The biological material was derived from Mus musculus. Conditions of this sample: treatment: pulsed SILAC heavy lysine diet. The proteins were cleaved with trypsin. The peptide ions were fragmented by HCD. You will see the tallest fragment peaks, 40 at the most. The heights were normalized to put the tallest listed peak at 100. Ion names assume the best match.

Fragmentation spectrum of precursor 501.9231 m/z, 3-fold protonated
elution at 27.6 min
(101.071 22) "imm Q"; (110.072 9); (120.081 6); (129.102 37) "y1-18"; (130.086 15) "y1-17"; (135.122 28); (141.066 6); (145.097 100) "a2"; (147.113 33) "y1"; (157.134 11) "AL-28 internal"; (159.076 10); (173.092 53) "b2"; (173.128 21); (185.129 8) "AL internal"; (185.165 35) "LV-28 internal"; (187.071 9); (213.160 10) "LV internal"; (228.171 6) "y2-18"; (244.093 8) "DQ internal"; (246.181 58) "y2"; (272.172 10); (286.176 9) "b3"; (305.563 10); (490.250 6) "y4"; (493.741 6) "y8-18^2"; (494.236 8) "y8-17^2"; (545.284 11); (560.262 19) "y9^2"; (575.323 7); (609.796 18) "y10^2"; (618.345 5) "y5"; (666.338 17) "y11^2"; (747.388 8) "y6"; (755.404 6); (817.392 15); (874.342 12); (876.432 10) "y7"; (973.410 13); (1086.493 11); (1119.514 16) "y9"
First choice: TALVDQEEKEDVK
Confidence in the match: 99%
PTMs: none
Error: +0.7 ppm
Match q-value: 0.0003
Termini: one end was not made by the enzyme
Order not fixed by the main ion series: T1-A2, D5-Q6, E10-D11